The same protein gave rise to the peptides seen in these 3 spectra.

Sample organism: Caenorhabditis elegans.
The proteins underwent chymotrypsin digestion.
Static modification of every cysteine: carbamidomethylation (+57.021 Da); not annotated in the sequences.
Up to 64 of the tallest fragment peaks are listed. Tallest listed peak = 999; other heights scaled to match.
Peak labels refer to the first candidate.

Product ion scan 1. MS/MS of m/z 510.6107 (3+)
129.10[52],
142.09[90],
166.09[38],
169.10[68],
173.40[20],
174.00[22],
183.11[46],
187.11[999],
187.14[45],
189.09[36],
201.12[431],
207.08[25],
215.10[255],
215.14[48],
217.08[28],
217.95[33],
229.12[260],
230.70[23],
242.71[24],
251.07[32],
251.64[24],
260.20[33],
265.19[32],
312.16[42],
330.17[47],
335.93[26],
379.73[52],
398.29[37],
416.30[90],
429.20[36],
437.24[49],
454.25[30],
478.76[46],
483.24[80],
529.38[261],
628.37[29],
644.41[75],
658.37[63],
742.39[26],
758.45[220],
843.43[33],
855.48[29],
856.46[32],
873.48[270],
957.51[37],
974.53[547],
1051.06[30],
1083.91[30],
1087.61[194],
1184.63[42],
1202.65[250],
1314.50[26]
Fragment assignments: 260.20 [y2 +KL]; 416.30 [y3 +R]; 529.38 [y4 +I]; 265.19 [y4^2]; 644.41 [y5 +D]; 758.45 [y6 +N]; 379.73 [y6^2]; 873.48 [y7 +D]; 437.24 [y7^2]; 974.53 [y8 +T]; 1087.61 [y9 +L]; 1202.65 [y10 +D]; 658.37 [y11^2 +I]; 215.10 [b2 +DV]; 398.29 [y3-H2O]; 855.48 [y7-H2O]; 856.46 [y7-NH3]; 478.76 [y8-H2O^2]; 1184.63 [y10-H2O]; 187.11 [a2]; 187.14 [LT-CO internal]; 189.09 [TD-CO internal]; 201.12 [ID-CO internal]; 215.14 [LT internal]; 217.08 [TD internal]; 229.12 [ID internal]; 312.16 [DLT-H2O internal]; 330.17 [DLT internal]
First choice: DVIDLTDNDIRKL
ID confidence: high

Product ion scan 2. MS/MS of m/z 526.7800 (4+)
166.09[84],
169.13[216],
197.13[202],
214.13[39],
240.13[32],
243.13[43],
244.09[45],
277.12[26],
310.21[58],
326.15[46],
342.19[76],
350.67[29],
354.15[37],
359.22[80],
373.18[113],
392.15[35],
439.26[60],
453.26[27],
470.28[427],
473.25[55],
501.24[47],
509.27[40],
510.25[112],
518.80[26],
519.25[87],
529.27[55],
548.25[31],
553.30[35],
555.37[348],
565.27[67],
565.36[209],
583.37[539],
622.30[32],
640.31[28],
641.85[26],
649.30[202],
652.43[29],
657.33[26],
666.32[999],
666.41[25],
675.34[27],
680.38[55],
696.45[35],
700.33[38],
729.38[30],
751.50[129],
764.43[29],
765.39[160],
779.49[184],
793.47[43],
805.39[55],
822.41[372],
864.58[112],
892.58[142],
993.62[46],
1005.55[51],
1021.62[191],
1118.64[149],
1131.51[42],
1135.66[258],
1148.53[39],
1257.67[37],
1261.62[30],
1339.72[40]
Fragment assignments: 166.09 [y1 +F]; 565.27 [y4 +RDQ]; 666.32 [y5 +T]; 765.39 [y6 +V]; 822.41 [y7 +G]; 214.13 [b2 +RG]; 342.19 [b3 +Q]; 470.28 [b4 +K]; 583.37 [b5 +I]; 779.49 [b7 +PV]; 892.58 [b8 +I]; 1021.62 [b9 +E]; 1135.66 [b10 +N]; 641.85 [b11^2 +M(ox)]; 1339.72 [b12 +G]; 277.12 [y2-NH3]; 392.15 [y3-NH3]; 548.25 [y4-NH3]; 649.30 [y5-NH3]; 805.39 [y7-NH3]; 1148.53 [y10-CH4SO]; 1261.62 [y11-CH4SO]; 453.26 [b4-NH3]; 565.36 [b5-H2O]; 1118.64 [b10-NH3]; 555.37 [a5]; 751.50 [a7]; 864.58 [a8]; 993.62 [a9]; 169.13 [PV-CO internal]; 197.13 [PV internal]; 243.13 [IE internal]; 244.09 [EN internal]; 310.21 [IPV internal]; 373.18 [TRD internal]; 439.26 [PVIE internal]; 501.24 [TRDQ internal]; 553.30 [PVIEN internal]; 700.33 [PVIENM(ox) internal]
First choice: RGQKIPVIENM(ox)GVTRDQF
ID confidence: high

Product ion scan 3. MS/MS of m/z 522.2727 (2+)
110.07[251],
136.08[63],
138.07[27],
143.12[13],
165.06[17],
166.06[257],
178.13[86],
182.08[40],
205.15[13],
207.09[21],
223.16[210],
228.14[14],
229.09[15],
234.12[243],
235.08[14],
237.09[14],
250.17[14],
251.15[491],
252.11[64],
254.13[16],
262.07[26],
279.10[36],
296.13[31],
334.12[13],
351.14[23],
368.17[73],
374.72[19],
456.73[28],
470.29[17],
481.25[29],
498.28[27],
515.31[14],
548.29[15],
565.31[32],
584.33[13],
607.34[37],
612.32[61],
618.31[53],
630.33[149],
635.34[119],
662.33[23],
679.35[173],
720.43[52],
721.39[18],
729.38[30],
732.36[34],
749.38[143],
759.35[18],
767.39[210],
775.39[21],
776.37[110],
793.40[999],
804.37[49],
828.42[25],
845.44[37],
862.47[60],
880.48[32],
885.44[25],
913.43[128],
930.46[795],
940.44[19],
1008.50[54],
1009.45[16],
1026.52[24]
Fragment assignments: 182.08 [y1 +Y]; 296.13 [y2 +N]; 565.31 [y4 +RI]; 679.35 [y5 +N]; 793.40 [y6 +N]; 930.46 [y7 +H]; 251.15 [b2 +LH]; 635.34 [b5 +NNR]; 374.72 [b6^2 +I]; 862.47 [b7 +N]; 279.10 [y2-NH3]; 548.29 [y4-NH3]; 662.33 [y5-NH3]; 776.37 [y6-NH3]; 913.43 [y7-NH3]; 618.31 [b5-NH3]; 845.44 [b7-NH3]; 223.16 [a2]; 607.34 [a5]; 228.14 [IN internal]; 229.09 [NN internal]; 252.11 [HN internal]; 498.28 [NNRI internal]; 110.07 [H immonium]; 136.08 [Y immonium]
First choice: LHNNRINY
ID confidence: high

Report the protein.
Probable U2 small nuclear ribonucleoprotein A' (mog-2, Q9BLB6).

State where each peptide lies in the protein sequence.
RGQKIPVIENMGVTRDQF (27-44), DVIDLTDNDIRKL (45-57), LHNNRINY (71-78).

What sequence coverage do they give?
39 of the 253 residues, or 15%.